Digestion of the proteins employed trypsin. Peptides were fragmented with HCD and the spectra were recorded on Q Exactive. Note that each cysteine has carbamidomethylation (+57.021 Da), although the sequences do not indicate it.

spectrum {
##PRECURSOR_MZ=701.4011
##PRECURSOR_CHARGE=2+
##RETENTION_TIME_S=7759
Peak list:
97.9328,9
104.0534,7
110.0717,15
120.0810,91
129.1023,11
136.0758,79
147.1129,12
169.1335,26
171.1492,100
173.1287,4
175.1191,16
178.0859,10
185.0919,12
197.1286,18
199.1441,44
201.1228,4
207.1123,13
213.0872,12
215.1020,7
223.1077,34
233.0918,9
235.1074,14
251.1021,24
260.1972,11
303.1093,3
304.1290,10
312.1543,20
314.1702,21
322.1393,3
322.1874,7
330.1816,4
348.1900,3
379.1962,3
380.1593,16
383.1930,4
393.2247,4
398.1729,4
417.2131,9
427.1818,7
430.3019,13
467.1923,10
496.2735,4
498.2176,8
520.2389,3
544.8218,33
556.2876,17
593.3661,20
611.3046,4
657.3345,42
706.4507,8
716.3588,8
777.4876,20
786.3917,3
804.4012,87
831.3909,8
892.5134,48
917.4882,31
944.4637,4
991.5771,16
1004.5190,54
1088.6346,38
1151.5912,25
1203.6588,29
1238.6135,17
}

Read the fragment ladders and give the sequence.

In neutral form, the 2+ precursor at m/z 701.4011 has a mass of 1400.788 Da.

y-ion ladder, read starting at the C-terminus, from H2O plus a proton (19.018):
y1 147.1129: +128.0951 = K
y2 260.1972: +113.0843 = L/I
y4 430.3019: +170.1047 = a gap consistent with A + V, or G + L/I
y5 593.3661: +163.0642 = Y
y6 706.4507: +113.0846 = L/I
y7 777.4876: +71.0369 = A
y8 892.5134: +115.0258 = D
y9 991.5771: +99.0637 = V
y10 1088.6346: +97.0575 = P
y11 1203.6588: +115.0242 = D
MH+ exceeds the last y ion by 198.14, corresponding to a gap consistent with V + V

Start at 1.007 (a proton) and follow the b series from the N-terminus:
b2 199.1441: +198.1368 = a gap consistent with V + V
b3 314.1702: +115.0261 = D

Reading, N- to C-terminus: (198.1368 Da)DPVDALY(170.1047 Da)LK (unresolved stretches are given as masses). Leu and Ile weigh the same, so both are written L.

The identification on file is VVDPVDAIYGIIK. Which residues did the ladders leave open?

VV accounts for the 198.1368 gap (calc. 198.137).
GI accounts for the 170.1047 gap (calc. 170.106).
Whole peptide: calculated 1400.792 Da, measured 1400.788.

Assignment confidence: confident
Assigned peaks: 129.10 y1-H2O, 136.08 imm(Y), 147.11 y1, 171.15 a2, 199.14 b2, 260.20 y2, 312.15 VDP internal, 314.17 b3, 348.19 AIY internal, 383.19 PVDA internal, 427.18 DPVD internal, 430.30 y4, 496.27 PVDAI internal, 544.82 y10++, 593.37 y5, 706.45 y6, 777.49 y7, 892.51 y8, 991.58 y9, 1088.63 y10, 1203.66 y11